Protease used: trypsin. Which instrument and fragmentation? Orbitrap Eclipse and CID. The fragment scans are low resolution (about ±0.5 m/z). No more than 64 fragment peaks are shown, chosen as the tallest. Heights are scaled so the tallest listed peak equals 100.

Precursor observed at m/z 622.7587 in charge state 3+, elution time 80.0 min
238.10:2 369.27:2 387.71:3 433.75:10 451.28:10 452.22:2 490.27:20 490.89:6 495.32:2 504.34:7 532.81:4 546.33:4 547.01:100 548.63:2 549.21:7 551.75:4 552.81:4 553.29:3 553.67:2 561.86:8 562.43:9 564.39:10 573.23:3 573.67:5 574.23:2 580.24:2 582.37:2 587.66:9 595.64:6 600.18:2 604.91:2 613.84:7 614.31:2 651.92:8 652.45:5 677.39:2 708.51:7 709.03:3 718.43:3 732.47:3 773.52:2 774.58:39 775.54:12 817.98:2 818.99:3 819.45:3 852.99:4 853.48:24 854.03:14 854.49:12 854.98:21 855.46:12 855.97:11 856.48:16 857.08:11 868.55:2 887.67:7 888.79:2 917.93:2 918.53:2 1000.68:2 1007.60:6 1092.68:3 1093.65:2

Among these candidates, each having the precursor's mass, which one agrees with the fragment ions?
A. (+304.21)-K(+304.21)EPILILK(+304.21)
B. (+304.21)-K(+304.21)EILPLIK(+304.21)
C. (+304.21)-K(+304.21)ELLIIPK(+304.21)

B
The matched b and y ions number 10 for A, 15 for B and 12 for C.

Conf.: confident
Explained peaks:
451.28 y_1+ +K(+304.21)
564.39 y_2+ +I
677.39 y_3+ +L
774.58 y_4+ +P
387.71 y_4++
887.67 y_5+ +L
1000.68 y_6+ +I
369.27 b_1++ +(+304.21)-K(+304.21)
433.75 b_2++ +E
490.27 b_3++ +I
1092.68 b_4+ +L
547.01 b_4++
595.64 b_5++ +P
651.92 b_6++ +L
708.51 b_7++ +I
452.22 y_1+ isotope
775.54 y_4+ isotope
888.79 y_5+ isotope
1093.65 b_4+ isotope